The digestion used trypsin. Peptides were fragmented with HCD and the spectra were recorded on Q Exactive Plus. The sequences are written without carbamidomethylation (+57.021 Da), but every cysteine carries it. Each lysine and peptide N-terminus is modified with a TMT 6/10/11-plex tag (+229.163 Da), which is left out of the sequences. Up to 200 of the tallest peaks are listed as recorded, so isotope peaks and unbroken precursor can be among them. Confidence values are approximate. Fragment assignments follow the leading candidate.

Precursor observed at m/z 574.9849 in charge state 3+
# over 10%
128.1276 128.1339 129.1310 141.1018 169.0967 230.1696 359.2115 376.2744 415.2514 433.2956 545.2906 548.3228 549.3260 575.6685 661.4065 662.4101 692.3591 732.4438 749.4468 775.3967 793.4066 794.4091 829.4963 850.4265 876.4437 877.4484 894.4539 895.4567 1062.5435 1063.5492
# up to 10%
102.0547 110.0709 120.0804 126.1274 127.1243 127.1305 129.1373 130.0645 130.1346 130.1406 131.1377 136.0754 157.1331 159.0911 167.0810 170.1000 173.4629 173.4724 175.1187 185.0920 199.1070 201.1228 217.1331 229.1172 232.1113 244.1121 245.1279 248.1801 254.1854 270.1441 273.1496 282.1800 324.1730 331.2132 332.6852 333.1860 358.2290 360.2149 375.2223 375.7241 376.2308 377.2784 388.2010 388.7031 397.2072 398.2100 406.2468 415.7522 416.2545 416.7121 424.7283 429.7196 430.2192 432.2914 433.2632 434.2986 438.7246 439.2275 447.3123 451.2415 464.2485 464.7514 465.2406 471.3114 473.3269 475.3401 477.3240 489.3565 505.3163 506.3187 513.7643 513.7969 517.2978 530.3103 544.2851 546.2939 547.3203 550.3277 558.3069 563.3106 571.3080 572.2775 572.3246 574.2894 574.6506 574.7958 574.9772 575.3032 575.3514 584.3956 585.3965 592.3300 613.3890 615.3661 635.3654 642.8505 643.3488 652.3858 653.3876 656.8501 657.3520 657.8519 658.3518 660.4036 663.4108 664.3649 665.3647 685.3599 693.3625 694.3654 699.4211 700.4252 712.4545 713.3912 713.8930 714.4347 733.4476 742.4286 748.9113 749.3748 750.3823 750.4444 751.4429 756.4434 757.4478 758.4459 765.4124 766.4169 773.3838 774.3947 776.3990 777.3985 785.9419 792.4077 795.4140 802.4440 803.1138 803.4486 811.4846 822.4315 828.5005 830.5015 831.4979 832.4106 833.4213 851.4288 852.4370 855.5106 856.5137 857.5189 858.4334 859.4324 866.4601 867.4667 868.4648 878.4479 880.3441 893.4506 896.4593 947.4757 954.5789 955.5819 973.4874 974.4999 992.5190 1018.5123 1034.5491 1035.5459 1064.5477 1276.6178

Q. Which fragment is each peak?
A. 376.27 y1 +K, 433.30 y2 +G, 548.32 y3 +D, 661.41 y4 +I, 732.44 y5 +A, 829.50 y6 +P, 415.25 y6++, 359.21 b1 +E, 545.29 b2 +W, 692.36 b3 +F, 793.41 b4 +T, 894.45 b5 +T, 1062.54 b7 +PA, 530.31 y3-H2O, 714.43 y5-H2O, 811.48 y6-H2O, 406.25 y6-H2O++, 775.40 b4-H2O, 876.44 b5-H2O, 973.49 b6-H2O, 517.30 a2, 664.36 a3, 765.41 a4, 866.46 a5, 1034.55 a7, 141.10 internal PA-CO, 169.10 internal PA, 199.11 internal TP, 201.12 internal ID-CO, 229.12 internal ID, 270.14 internal TPA, 282.18 internal PAI, 397.21 internal PAID, 102.05 immonium E, 120.08 immonium F, 159.09 immonium W, 230.17 tag ion, 126.13 reporter, 127.12 reporter, 127.13 reporter, 128.13 reporter, 128.13 reporter, 129.13 reporter, 129.14 reporter, 130.13 reporter, 130.14 reporter, 131.14 reporter, 170.10 internal PA iso1, 360.21 b1 iso1, 377.28 y1 iso1, 398.21 internal PAID iso1, 415.75 y6++ iso1, 416.25 y6++ iso2, 434.30 y2 iso1, 546.29 b2 iso1, 549.33 y3 iso1, 550.33 y3 iso2, 662.41 y4 iso1, 663.41 y4 iso2, 665.36 a3 iso1, 693.36 b3 iso1, 694.37 b3 iso2, 733.45 y5 iso1, 766.42 a4 iso1, 776.40 b4-H2O iso1, 777.40 b4-H2O iso2, 794.41 b4 iso1, 795.41 b4 iso2, 830.50 y6 iso1, 831.50 y6 iso2, 867.47 a5 iso1, 868.46 a5 iso2, 877.45 b5-H2O iso1, 878.45 b5-H2O iso2, 895.46 b5 iso1, 896.46 b5 iso2, 1035.55 a7 iso1, 1063.55 b7 iso1, 1064.55 b7 iso2

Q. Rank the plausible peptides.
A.
* EWFTTPAIDGK, probability 0.99